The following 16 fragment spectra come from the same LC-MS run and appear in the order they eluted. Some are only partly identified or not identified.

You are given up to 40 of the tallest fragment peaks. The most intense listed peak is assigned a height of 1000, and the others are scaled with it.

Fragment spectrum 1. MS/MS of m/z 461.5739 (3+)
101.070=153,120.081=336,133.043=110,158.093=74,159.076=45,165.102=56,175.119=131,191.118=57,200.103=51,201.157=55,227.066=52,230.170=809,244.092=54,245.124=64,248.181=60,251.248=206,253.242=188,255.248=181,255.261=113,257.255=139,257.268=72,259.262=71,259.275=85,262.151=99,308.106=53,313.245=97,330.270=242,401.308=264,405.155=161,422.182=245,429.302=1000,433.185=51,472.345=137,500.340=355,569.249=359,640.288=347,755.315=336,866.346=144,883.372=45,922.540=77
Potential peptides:
* K[TMT6plex]AAQDAFC[Carbamidomethyl]SR, 85%
* [TMT6plex]-KAAQDAFC[Carbamidomethyl]SR, 10%
The fragments leave the site open.
Annotated peaks (top candidate):
101.070=153 Imm-Q,120.081=336 Imm-F,133.043=110 Imm-C(cam),158.093=74 y1-NH3,159.076=45 none,165.102=56 none,175.119=131 y1,191.118=57 none,200.103=51 internal AQ,201.157=55 none,227.066=52 none,230.170=809 cleaved tag,244.092=54 internal QD,245.124=64 y2-NH3,248.181=60 none,251.248=206 none,253.242=188 none,255.248=181 none,255.261=113 none,257.255=139 none,257.268=72 none,259.262=71 none,259.275=85 none,262.151=99 y2,308.106=53 internal FC[Carbamidomethyl],313.245=97 none,330.270=242 a1,401.308=264 a2,405.155=161 y3-NH3,422.182=245 y3,429.302=1000 b2,433.185=51 y7-H2O^2,472.345=137 a3,500.340=355 b3,569.249=359 y4,640.288=347 y5,755.315=336 y6,866.346=144 y7-NH3,883.372=45 y7,922.540=77 none

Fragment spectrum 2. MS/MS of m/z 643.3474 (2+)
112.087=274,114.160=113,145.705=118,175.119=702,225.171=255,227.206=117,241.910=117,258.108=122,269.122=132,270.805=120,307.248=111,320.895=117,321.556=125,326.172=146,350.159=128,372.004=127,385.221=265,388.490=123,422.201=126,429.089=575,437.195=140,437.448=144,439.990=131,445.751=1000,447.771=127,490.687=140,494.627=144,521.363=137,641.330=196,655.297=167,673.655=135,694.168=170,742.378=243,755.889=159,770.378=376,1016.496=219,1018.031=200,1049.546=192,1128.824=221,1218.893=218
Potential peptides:
* RIDQQEVLER, 99%
Annotated peaks:
112.087=274 Imm-R-NH3,114.160=113 none,145.705=118 none,175.119=702 y1,225.171=255 none,227.206=117 none,241.910=117 none,258.108=122 none,269.122=132 none,270.805=120 none,307.248=111 none,320.895=117 none,321.556=125 none,326.172=146 none,350.159=128 none,372.004=127 none,385.221=265 b3,388.490=123 none,422.201=126 none,429.089=575 none,437.195=140 none,437.448=144 none,439.990=131 none,445.751=1000 none,447.771=127 none,490.687=140 none,494.627=144 none,521.363=137 none,641.330=196 b5,655.297=167 none,673.655=135 none,694.168=170 none,742.378=243 a6,755.889=159 none,770.378=376 b6,1016.496=219 y8,1018.031=200 none,1049.546=192 none,1128.824=221 none,1218.893=218 none

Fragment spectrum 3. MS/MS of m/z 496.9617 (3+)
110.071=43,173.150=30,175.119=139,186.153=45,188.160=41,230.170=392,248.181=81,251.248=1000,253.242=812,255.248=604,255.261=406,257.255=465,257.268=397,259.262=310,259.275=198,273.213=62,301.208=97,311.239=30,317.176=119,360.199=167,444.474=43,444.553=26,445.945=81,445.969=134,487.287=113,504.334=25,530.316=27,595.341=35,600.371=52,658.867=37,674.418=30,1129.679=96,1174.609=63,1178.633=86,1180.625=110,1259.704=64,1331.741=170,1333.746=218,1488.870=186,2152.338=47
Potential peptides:
* [TMT6plex]-AWLGK[TMT6plex]DANR, 65%
Annotated peaks:
110.071=43 none,173.150=30 none,175.119=139 y1,186.153=45 none,188.160=41 none,230.170=392 cleaved tag,248.181=81 none,251.248=1000 none,253.242=812 none,255.248=604 none,255.261=406 none,257.255=465 none,257.268=397 none,259.262=310 none,259.275=198 none,273.213=62 a1,301.208=97 b1,311.239=30 none,317.176=119 none,360.199=167 y3,444.474=43 none,444.553=26 none,445.945=81 none,445.969=134 none,487.287=113 b2,504.334=25 none,530.316=27 none,595.341=35 none,600.371=52 b3,658.867=37 none,674.418=30 none,1129.679=96 b6,1174.609=63 none,1178.633=86 none,1180.625=110 none,1259.704=64 none,1331.741=170 none,1333.746=218 none,1488.870=186 parent,2152.338=47 none

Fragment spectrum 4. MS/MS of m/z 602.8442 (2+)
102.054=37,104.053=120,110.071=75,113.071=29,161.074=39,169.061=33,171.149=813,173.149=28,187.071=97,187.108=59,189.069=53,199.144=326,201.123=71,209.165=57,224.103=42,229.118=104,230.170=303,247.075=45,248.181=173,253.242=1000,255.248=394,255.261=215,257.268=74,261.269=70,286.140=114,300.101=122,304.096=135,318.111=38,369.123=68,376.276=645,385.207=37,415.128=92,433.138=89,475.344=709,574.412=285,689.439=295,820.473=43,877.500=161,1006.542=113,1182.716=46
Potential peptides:
* VVEGMDVVK[TMT6plex], 99%
Annotated peaks:
102.054=37 Imm-E,104.053=120 Imm-M,110.071=75 none,113.071=29 none,161.074=39 internal GM-CO,169.061=33 internal EG-H2O,171.149=813 a2,173.149=28 none,187.071=97 internal EG,187.108=59 none,189.069=53 internal GM,199.144=326 b2,201.123=71 internal VE-CO,209.165=57 none,224.103=42 none,229.118=104 internal VE,230.170=303 cleaved tag,247.075=45 internal MD,248.181=173 none,253.242=1000 none,255.248=394 none,255.261=215 none,257.268=74 none,261.269=70 none,286.140=114 internal VEG,300.101=122 internal EGM-H2O,304.096=135 internal GMD,318.111=38 internal EGM,369.123=68 none,376.276=645 y1,385.207=37 b4,415.128=92 none,433.138=89 internal EGMD,475.344=709 y2,574.412=285 y3,689.439=295 y4,820.473=43 y5,877.500=161 y6,1006.542=113 y7,1182.716=46 none

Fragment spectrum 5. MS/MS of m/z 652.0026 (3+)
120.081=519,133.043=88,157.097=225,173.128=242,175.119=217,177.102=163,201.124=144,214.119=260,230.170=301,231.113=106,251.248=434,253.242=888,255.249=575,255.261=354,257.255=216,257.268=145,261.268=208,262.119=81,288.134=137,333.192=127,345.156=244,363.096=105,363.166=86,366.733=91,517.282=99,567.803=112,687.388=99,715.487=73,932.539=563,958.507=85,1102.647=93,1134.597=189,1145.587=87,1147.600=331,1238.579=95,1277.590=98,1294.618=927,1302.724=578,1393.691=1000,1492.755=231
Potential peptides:
* VGGFTVVC[Carbamidomethyl]SDAEEAK[TMT6plex]R, 99%
Annotated peaks:
120.081=519 Imm-F,133.043=88 Imm-C(cam),157.097=225 b2,173.128=242 internal TV-CO,175.119=217 y1,177.102=163 none,201.124=144 internal TV,214.119=260 b3,230.170=301 cleaved tag,231.113=106 none,251.248=434 none,253.242=888 none,255.249=575 none,255.261=354 none,257.255=216 none,257.268=145 none,261.268=208 none,262.119=81 internal GGF,288.134=137 none,333.192=127 none,345.156=244 none,363.096=105 internal C[Carbamidomethyl]SD,363.166=86 internal GGFT,366.733=91 y4^2,517.282=99 none,567.803=112 y8^2,687.388=99 internal EEAK[TMT6plex],715.487=73 none,932.539=563 y6,958.507=85 none,1102.647=93 none,1134.597=189 y8,1145.587=87 none,1147.600=331 none,1238.579=95 none,1277.590=98 y9-NH3,1294.618=927 y9,1302.724=578 none,1393.691=1000 y10,1492.755=231 y11

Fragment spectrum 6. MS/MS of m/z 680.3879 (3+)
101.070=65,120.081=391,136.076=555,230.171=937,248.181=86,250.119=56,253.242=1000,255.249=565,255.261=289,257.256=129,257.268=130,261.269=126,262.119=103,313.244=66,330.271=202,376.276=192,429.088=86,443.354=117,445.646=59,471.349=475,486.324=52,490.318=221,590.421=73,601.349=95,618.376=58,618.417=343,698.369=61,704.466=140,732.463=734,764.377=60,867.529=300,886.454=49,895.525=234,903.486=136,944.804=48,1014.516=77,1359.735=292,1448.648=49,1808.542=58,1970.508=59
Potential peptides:
* K[TMT6plex]LFNYIQGNNQNK[TMT6plex], 95%
Annotated peaks:
101.070=65 Imm-Q,120.081=391 Imm-F,136.076=555 Imm-Y,230.171=937 cleaved tag,248.181=86 none,250.119=56 none,253.242=1000 none,255.249=565 none,255.261=289 none,257.256=129 none,257.268=130 none,261.269=126 none,262.119=103 internal FN,313.244=66 none,330.271=202 a1,376.276=192 y1,429.088=86 none,443.354=117 a2,445.646=59 none,471.349=475 b2,486.324=52 none,490.318=221 y2,590.421=73 a3,601.349=95 y3-NH3,618.376=58 y3,618.417=343 b3,698.369=61 none,704.466=140 a4,732.463=734 b4,764.377=60 none,867.529=300 a5,886.454=49 y6-NH3,895.525=234 b5,903.486=136 y6,944.804=48 none,1014.516=77 y7-NH3,1359.735=292 none,1448.648=49 none,1808.542=58 none,1970.508=59 none

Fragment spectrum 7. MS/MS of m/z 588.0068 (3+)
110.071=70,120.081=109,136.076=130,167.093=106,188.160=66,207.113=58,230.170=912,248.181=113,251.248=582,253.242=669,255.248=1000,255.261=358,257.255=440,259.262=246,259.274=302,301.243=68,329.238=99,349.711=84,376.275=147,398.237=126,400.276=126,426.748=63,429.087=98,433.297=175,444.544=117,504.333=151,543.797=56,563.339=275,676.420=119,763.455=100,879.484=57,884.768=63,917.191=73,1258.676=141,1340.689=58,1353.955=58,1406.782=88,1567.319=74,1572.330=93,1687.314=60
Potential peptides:
* [TMT6plex]-VAYISFGPH[Carbamidomethyl]AGK[TMT6plex], 90%
Annotated peaks:
110.071=70 Imm-H,120.081=109 Imm-F,136.076=130 Imm-Y,167.093=106 none,188.160=66 none,207.113=58 none,230.170=912 cleaved tag,248.181=113 none,251.248=582 none,253.242=669 none,255.248=1000 none,255.261=358 none,257.255=440 none,259.262=246 none,259.274=302 none,301.243=68 a1,329.238=99 b1,349.711=84 y4^2,376.275=147 y1,398.237=126 y5^2,400.276=126 b2,426.748=63 y6^2,429.087=98 none,433.297=175 y2,444.544=117 none,504.333=151 y3,543.797=56 y8^2,563.339=275 b3,676.420=119 b4,763.455=100 b5,879.484=57 none,884.768=63 none,917.191=73 none,1258.676=141 b9,1340.689=58 none,1353.955=58 none,1406.782=88 none,1567.319=74 none,1572.330=93 none,1687.314=60 none

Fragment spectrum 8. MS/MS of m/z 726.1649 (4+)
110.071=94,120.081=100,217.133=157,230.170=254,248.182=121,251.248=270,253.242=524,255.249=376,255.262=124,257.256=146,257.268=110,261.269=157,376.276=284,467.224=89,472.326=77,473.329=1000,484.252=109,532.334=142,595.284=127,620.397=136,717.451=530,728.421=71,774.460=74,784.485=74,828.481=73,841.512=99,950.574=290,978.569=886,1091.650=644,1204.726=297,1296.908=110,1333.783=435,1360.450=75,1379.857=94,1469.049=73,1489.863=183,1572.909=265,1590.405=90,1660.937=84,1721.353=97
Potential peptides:
* GQAGGK[TMT6plex]LHIIEVGTPPTGNQPFPK[TMT6plex], 90%
Annotated peaks:
110.071=94 Imm-H,120.081=100 Imm-F,217.133=157 none,230.170=254 cleaved tag,248.182=121 none,251.248=270 none,253.242=524 none,255.249=376 none,255.262=124 none,257.256=146 none,257.268=110 none,261.269=157 none,376.276=284 y1,467.224=89 internal PPTGN,472.326=77 none,473.329=1000 y2,484.252=109 none,532.334=142 none,595.284=127 internal PPTGNQ,620.397=136 y3,717.451=530 y4,728.421=71 b6,774.460=74 none,784.485=74 none,828.481=73 y5-NH3,841.512=99 b7,950.574=290 a8,978.569=886 b8,1091.650=644 b9,1204.726=297 b10,1296.908=110 none,1333.783=435 b11,1360.450=75 none,1379.857=94 none,1469.049=73 none,1489.863=183 b13,1572.909=265 b14-H2O,1590.405=90 none,1660.937=84 none,1721.353=97 none

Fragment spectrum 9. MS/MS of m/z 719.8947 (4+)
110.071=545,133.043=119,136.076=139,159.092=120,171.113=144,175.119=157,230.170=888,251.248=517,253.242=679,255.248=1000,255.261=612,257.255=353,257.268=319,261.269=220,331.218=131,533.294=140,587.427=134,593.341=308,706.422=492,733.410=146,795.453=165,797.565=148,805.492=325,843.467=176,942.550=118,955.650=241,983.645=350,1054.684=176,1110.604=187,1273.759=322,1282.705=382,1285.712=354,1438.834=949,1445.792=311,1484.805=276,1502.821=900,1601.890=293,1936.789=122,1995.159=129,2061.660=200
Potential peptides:
* [TMT6plex]-K[TMT6plex]PLWASC[Carbamidomethyl]GSGVTAC[Carbamidomethyl]HVILAAYR at M+1, 99%
Annotated peaks:
110.071=545 Imm-H,133.043=119 Imm-C(cam),136.076=139 Imm-Y,159.092=120 Imm-W,171.113=144 none,175.119=157 y1,230.170=888 cleaved tag,251.248=517 none,253.242=679 none,255.248=1000 none,255.261=612 none,257.255=353 none,257.268=319 none,261.269=220 none,331.218=131 none,533.294=140 none,587.427=134 b1,593.341=308 y5,706.422=492 y6,733.410=146 none,795.453=165 none,797.565=148 b3,805.492=325 y7,843.467=176 b12-NH3^2,942.550=118 y8,955.650=241 a4,983.645=350 b4,1054.684=176 b5,1110.604=187 none,1273.759=322 none,1282.705=382 none,1285.712=354 none,1438.834=949 none,1445.792=311 b9,1484.805=276 b10-H2O,1502.821=900 b10,1601.890=293 b11,1936.789=122 none,1995.159=129 none,2061.660=200 none

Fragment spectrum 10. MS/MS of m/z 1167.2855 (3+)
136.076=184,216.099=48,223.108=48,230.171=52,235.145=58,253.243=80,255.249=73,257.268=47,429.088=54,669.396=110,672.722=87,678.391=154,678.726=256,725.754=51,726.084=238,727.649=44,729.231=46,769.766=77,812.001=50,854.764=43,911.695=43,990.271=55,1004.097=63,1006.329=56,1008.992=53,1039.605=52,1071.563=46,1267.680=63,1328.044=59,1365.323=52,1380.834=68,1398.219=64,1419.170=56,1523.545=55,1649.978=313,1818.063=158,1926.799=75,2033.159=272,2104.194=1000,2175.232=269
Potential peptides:
* [TMT6plex]-SK[TMT6plex]GEYK[TMT6plex]PATPASQAAMQSLYTASYVY, 60%
Annotated peaks:
136.076=184 Imm-Y,216.099=48 internal SQ,223.108=48 none,230.171=52 cleaved tag,235.145=58 none,253.243=80 none,255.249=73 none,257.268=47 none,429.088=54 none,669.396=110 none,672.722=87 none,678.391=154 none,678.726=256 none,725.754=51 none,726.084=238 none,727.649=44 none,729.231=46 none,769.766=77 none,812.001=50 none,854.764=43 none,911.695=43 none,990.271=55 none,1004.097=63 none,1006.329=56 none,1008.992=53 none,1039.605=52 none,1071.563=46 none,1267.680=63 none,1328.044=59 none,1365.323=52 none,1380.834=68 b6,1398.219=64 none,1419.170=56 none,1523.545=55 none,1649.978=313 b9,1818.063=158 b11,1926.799=75 none,2033.159=272 b13,2104.194=1000 b14,2175.232=269 b15

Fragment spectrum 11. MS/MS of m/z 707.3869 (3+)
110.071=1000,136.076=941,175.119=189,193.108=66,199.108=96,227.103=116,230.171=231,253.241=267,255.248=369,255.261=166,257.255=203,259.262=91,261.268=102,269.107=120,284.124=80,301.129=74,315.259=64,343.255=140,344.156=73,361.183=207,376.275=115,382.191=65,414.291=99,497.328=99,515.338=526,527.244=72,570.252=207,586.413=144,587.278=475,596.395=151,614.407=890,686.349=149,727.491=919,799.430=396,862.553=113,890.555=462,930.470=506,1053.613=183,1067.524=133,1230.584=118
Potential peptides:
* [TMT6plex]-IATVLYYHMLVPEGER, 75%
Annotated peaks:
110.071=1000 Imm-H,136.076=941 Imm-Y,175.119=189 y1,193.108=66 none,199.108=96 internal PE-CO,227.103=116 internal PE,230.171=231 cleaved tag,253.241=267 none,255.248=369 none,255.261=166 none,257.255=203 none,259.262=91 none,261.268=102 none,269.107=120 internal HM,284.124=80 internal PEG,301.129=74 internal YH,315.259=64 a1,343.255=140 b1,344.156=73 y3-NH3,361.183=207 y3,376.275=115 none,382.191=65 internal HML,414.291=99 b2,497.328=99 b3-H2O,515.338=526 b3,527.244=72 none,570.252=207 y5-NH3,586.413=144 a4,587.278=475 y5,596.395=151 b4-H2O,614.407=890 b4,686.349=149 y6,727.491=919 b5,799.430=396 y7,862.553=113 none,890.555=462 b6,930.470=506 y8,1053.613=183 b7,1067.524=133 y9,1230.584=118 y10

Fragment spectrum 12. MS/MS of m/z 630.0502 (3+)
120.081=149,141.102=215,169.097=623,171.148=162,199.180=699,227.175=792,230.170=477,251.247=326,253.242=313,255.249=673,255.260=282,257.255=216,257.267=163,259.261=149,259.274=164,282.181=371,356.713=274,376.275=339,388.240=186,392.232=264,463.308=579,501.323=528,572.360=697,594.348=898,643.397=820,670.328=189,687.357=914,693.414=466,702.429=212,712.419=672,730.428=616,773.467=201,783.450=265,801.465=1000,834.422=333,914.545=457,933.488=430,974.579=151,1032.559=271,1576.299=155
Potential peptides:
* [TMT6plex]-SALAASALPALVMSK[TMT6plex], 99%
Annotated peaks:
120.081=149 none,141.102=215 internal PA-CO,169.097=623 internal PA,171.148=162 none,199.180=699 none,227.175=792 none,230.170=477 cleaved tag,251.247=326 none,253.242=313 none,255.249=673 none,255.260=282 none,257.255=216 none,257.267=163 none,259.261=149 none,259.274=164 none,282.181=371 internal ALP,356.713=274 none,376.275=339 y1,388.240=186 b2,392.232=264 none,463.308=579 y2,501.323=528 b3,572.360=697 b4,594.348=898 y3,643.397=820 b5,670.328=189 none,687.357=914 none,693.414=466 y4,702.429=212 a6,712.419=672 b6-H2O,730.428=616 b6,773.467=201 a7,783.450=265 b7-H2O,801.465=1000 b7,834.422=333 none,914.545=457 b8,933.488=430 none,974.579=151 none,1032.559=271 none,1576.299=155 none

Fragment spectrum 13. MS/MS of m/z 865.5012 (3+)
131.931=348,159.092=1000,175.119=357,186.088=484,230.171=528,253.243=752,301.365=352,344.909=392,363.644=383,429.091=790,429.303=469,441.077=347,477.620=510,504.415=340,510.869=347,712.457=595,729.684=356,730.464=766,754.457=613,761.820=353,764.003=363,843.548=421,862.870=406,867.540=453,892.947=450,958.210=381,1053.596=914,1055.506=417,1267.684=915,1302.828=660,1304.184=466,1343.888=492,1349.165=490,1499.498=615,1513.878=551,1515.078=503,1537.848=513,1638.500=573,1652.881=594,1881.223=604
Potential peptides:
* K[TMT6plex]AISTLWGQIDVGEIGPQALIR, 90%
Annotated peaks:
131.931=348 none,159.092=1000 Imm-W,175.119=357 y1,186.088=484 none,230.171=528 cleaved tag,253.243=752 none,301.365=352 none,344.909=392 none,363.644=383 none,429.091=790 none,429.303=469 b2,441.077=347 none,477.620=510 none,504.415=340 none,510.869=347 none,712.457=595 b5-H2O,729.684=356 none,730.464=766 b5,754.457=613 y7,761.820=353 none,764.003=363 none,843.548=421 b6,862.870=406 none,867.540=453 y8,892.947=450 none,958.210=381 none,1053.596=914 y10,1055.506=417 none,1267.684=915 y12,1302.828=660 none,1304.184=466 none,1343.888=492 none,1349.165=490 none,1499.498=615 none,1513.878=551 none,1515.078=503 none,1537.848=513 none,1638.500=573 none,1652.881=594 none,1881.223=604 none

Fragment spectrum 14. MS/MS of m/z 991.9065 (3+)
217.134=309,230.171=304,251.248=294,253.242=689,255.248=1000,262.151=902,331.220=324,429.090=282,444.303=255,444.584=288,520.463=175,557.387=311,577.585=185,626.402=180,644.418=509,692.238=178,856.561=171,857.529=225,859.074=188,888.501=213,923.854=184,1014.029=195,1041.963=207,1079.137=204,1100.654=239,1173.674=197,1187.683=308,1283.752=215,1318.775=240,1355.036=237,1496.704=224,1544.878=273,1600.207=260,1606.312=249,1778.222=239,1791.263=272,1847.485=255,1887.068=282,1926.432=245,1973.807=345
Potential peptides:
* [TMT6plex]-TLLSVGGTVN[Deamidated]GISPFISLVGK[TMT6plex]PDSR, 90%
Annotated peaks:
217.134=309 none,230.171=304 cleaved tag,251.248=294 none,253.242=689 none,255.248=1000 none,262.151=902 y2,331.220=324 b1,429.090=282 none,444.303=255 b2,444.584=288 none,520.463=175 none,557.387=311 b3,577.585=185 none,626.402=180 b4-H2O,644.418=509 b4,692.238=178 none,856.561=171 none,857.529=225 b7,859.074=188 none,888.501=213 y6,923.854=184 none,1014.029=195 none,1041.963=207 none,1079.137=204 none,1100.654=239 y8,1173.674=197 none,1187.683=308 y9,1283.752=215 y10-NH3,1318.775=240 none,1355.036=237 none,1496.704=224 none,1544.878=273 y12,1600.207=260 none,1606.312=249 none,1778.222=239 none,1791.263=272 none,1847.485=255 none,1887.068=282 none,1926.432=245 none,1973.807=345 none

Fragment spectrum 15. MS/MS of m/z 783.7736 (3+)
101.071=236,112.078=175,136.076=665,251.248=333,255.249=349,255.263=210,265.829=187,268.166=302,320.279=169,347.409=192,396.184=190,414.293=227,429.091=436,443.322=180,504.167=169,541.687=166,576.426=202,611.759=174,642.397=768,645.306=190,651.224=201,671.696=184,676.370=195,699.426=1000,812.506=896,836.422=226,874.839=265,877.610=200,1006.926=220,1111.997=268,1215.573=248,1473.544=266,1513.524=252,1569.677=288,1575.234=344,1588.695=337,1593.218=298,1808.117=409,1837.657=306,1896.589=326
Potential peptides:
* [TMT6plex]-ALLN[Deamidated]GLYELQAQYPGLLSR, 35%
Annotated peaks:
101.071=236 Imm-Q,112.078=175 none,136.076=665 Imm-Y,251.248=333 none,255.249=349 none,255.263=210 none,265.829=187 none,268.166=302 internal PGL,320.279=169 none,347.409=192 none,396.184=190 none,414.293=227 b2,429.091=436 none,443.322=180 none,504.167=169 none,541.687=166 none,576.426=202 none,611.759=174 none,642.397=768 b4,645.306=190 none,651.224=201 none,671.696=184 none,676.370=195 none,699.426=1000 b5,812.506=896 b6,836.422=226 none,874.839=265 none,877.610=200 none,1006.926=220 none,1111.997=268 none,1215.573=248 none,1473.544=266 none,1513.524=252 none,1569.677=288 none,1575.234=344 none,1588.695=337 none,1593.218=298 none,1808.117=409 none,1837.657=306 none,1896.589=326 none

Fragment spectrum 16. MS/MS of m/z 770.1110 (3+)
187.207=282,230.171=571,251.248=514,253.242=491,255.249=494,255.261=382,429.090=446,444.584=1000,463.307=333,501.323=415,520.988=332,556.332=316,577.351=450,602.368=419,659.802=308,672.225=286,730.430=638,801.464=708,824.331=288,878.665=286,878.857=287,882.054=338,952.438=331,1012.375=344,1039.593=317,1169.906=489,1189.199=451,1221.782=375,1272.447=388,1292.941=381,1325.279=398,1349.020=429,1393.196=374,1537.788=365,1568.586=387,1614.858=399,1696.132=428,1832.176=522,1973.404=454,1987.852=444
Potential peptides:
* [TMT6plex]-ATVTQALNQFSNLLNSK[TMT6plex] at M+1, 80%
Annotated peaks:
187.207=282 none,230.171=571 cleaved tag,251.248=514 none,253.242=491 none,255.249=494 none,255.261=382 none,429.090=446 none,444.584=1000 none,463.307=333 y2,501.323=415 b3,520.988=332 none,556.332=316 none,577.351=450 y3,602.368=419 b4,659.802=308 none,672.225=286 none,730.430=638 b5,801.464=708 b6,824.331=288 none,878.665=286 none,878.857=287 none,882.054=338 none,952.438=331 none,1012.375=344 none,1039.593=317 none,1169.906=489 none,1189.199=451 none,1221.782=375 none,1272.447=388 none,1292.941=381 none,1325.279=398 none,1349.020=429 none,1393.196=374 none,1537.788=365 none,1568.586=387 none,1614.858=399 none,1696.132=428 none,1832.176=522 none,1973.404=454 none,1987.852=444 none

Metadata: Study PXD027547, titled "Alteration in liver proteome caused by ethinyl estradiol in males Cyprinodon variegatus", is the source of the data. Source species: Cyprinodon variegatus. Recorded for this sample: run type: fraction series; material: liver; sex: male; TMT mix: 5 ethinyl estradiol 100 ng/L pools and 5 solvent control (DMSO) pools; time: 7 days exposure. Digestion was done with trypsin. Instrument for these spectra: LTQ Orbitrap Elite.